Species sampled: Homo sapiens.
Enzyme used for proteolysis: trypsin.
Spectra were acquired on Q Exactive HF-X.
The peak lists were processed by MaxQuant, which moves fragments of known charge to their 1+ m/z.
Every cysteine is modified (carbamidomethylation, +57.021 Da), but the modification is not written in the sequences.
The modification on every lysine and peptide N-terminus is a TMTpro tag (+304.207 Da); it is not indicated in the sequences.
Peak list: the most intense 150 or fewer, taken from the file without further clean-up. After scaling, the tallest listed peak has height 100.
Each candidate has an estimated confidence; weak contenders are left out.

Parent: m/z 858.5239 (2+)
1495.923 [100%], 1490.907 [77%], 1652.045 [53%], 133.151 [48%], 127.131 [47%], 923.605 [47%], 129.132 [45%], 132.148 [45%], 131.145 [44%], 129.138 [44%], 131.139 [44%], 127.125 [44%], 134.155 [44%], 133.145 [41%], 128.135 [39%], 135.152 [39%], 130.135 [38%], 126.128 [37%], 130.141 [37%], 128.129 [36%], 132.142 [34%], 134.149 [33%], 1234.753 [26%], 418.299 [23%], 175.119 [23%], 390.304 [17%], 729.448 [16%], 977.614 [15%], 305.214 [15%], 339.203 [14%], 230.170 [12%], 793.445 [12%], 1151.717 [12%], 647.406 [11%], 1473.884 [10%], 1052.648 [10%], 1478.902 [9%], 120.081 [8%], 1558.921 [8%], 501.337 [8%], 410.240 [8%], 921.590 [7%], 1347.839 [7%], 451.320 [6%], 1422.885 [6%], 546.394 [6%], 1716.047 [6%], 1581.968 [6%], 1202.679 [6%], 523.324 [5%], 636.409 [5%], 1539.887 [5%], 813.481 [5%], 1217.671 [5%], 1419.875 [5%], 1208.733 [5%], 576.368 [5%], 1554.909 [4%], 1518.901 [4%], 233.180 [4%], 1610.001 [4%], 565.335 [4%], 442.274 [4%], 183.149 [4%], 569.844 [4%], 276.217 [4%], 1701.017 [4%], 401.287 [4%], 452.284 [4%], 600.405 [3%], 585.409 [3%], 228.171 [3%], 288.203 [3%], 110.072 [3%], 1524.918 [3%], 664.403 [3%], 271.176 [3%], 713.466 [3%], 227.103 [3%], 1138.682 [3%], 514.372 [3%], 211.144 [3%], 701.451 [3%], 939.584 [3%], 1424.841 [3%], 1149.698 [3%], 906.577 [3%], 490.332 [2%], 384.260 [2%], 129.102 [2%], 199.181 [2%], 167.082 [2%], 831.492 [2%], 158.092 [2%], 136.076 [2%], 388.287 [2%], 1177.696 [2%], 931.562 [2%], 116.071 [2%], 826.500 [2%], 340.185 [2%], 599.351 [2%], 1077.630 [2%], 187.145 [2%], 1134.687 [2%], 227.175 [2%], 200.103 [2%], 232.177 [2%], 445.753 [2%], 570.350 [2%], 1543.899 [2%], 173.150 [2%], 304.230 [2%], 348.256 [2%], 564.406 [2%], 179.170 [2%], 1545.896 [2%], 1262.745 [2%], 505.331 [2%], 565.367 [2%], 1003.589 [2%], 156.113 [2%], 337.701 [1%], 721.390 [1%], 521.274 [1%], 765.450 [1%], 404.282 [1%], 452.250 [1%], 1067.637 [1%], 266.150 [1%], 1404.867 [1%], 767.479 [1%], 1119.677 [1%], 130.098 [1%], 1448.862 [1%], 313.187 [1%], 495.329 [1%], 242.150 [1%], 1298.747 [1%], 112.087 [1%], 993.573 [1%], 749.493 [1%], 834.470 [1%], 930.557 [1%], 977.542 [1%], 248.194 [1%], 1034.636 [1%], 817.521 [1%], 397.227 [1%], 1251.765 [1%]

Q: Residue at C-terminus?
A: Arginine (R).

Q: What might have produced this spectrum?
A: {"LM[Oxidation]VEPLQAILIR": "firm, 99%"}

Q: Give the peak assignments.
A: 112.09 -> immonium R-17 | 126.13 -> reporter ion | 127.13 -> reporter ion | 127.13 -> reporter ion | 128.13 -> reporter ion | 128.14 -> reporter ion | 129.13 -> reporter ion | 129.14 -> reporter ion | 130.14 -> reporter ion | 130.14 -> reporter ion | 131.14 -> reporter ion | 131.15 -> reporter ion | 132.14 -> reporter ion | 132.15 -> reporter ion | 133.15 -> reporter ion | 133.15 -> reporter ion | 134.15 -> reporter ion | 134.16 -> reporter ion | 135.15 -> reporter ion | 158.09 -> y1-17 | 175.12 -> y1 | 271.18 -> y2-17 | 288.20 -> y2 | 305.21 -> whole tag | 313.19 -> internal LQA | 339.20 -> internal PLQ | 340.19 -> internal EPL | 384.26 -> y3-17 | 390.30 -> a1 | 401.29 -> y3 | 410.24 -> internal PLQA | 418.30 -> b1 | 501.34 -> b2-64 | 514.37 -> y4 | 523.32 -> internal PLQAI | 565.34 -> b2 | 585.41 -> y5 | 600.41 -> b3-64 | 636.41 -> a3 | 664.40 -> b3 | 713.47 -> y6 | 729.45 -> b4-64 | 765.45 -> a4 | 793.45 -> b4 | 826.50 -> b5-64 | 906.58 -> y8-17 | 923.61 -> y8 | 939.58 -> b6-64 | 1003.59 -> b6 | 1034.64 -> y9-18 | 1052.65 -> y9 | 1067.64 -> b7-64 | 1134.69 -> y10-17 | 1138.68 -> b8-64 | 1151.72 -> y10 | 1202.68 -> b8 | 1234.75 -> y11-64 | 1251.77 -> b9-64 | 1298.75 -> y11 | 1524.92 -> b11-17 | 1716.05 -> p

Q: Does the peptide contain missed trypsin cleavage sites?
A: Missed cleavages: none.

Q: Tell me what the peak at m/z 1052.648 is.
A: The annotation at m/z 1052.648 is y9, which stands for the last 9 residues (EPLQAILIR), charge 1+.

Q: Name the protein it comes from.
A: Cullin-2 (CUL2, Q13617), residues 150 to 161.

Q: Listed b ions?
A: b1, b2, b3, b4, b6 and b8.